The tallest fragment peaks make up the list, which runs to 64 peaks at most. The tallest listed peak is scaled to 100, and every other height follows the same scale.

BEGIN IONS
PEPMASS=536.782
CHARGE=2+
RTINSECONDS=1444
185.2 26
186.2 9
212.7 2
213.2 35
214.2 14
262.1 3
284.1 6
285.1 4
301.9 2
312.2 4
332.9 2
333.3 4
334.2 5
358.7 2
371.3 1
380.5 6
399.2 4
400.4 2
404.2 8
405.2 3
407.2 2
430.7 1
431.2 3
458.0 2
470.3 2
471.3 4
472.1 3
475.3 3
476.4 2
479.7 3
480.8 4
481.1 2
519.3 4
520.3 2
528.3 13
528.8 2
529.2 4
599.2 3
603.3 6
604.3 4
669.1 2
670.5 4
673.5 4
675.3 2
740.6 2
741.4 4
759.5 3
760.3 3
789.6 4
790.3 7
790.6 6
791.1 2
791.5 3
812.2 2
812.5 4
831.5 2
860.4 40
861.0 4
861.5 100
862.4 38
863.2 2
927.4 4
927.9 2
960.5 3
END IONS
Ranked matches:
#1 IVADAQAAADK (very high)
Molecular formula: C45H77N13O17
Monoisotopic mass: 1071.5560 Da
Share of listed intensity explained: 31%
Bonds covered: 8 of 10
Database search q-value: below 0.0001
Protein's organism: Prymnesium parvum
Observed mass: 1071.549 Da
Ion assignments:
860.4 y9
213.2 b2
185.2 a2
404.2 y4
603.3 y6
284.1 b3
399.2 b4
333.3 y3
475.3 y5
262.1 y2
405.2 y4 isotope
470.3 b5

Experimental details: Species: Prymnesium parvum. Recorded for this sample: strain: 12B1; material: lyophilized cell pellet; extract: tryptic peptides (urea/SDS lysate). Digestion protease: trypsin. Instrument: Orbitrap Fusion (fragmentation by CID). Fragment m/z values are accurate only to about 0.5.